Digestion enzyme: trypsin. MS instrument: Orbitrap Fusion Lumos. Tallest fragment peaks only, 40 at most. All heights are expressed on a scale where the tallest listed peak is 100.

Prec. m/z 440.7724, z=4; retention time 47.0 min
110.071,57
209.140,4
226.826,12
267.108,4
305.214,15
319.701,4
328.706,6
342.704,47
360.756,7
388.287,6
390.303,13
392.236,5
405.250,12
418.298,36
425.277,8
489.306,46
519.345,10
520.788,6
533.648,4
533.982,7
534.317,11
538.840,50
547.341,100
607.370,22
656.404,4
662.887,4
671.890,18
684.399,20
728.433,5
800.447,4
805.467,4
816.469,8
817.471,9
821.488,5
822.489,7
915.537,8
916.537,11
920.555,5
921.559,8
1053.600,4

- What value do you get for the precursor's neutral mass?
  1759.060 Da, obtained as 4 × (m/z − 1.00728).

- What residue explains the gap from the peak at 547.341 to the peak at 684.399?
  The gap is 137.058, which matches histidine (H), residue mass 137.059.

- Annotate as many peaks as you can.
  y3 2+ = 360.756, y4 2+ = 425.277, y5 2+ = 489.306, y6 2+ = 538.840, y7 2+ = 607.370, y7 3+ = 405.250, y8 2+ = 671.890, b1 = 418.298, b2 = 547.341, b3 = 684.399, b3 2+ = 342.704, b4 2+ = 392.236, b6 2+ = 520.788, y8-H2O 2+ = 662.887, a1 = 390.303, a2 = 519.345, a3 = 656.404, int EH = 267.108, H immonium = 110.071, tag ion = 305.214

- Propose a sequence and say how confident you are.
  #1 (tmtpro)-IEHVQELK(tmtpro)R [firm]

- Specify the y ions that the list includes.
  y3, y4, y5, y6, y7 and y8.

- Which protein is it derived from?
  Metallo-beta-lactamase superfamily protein (Bd3353, Q6MI25), residues 282 to 290.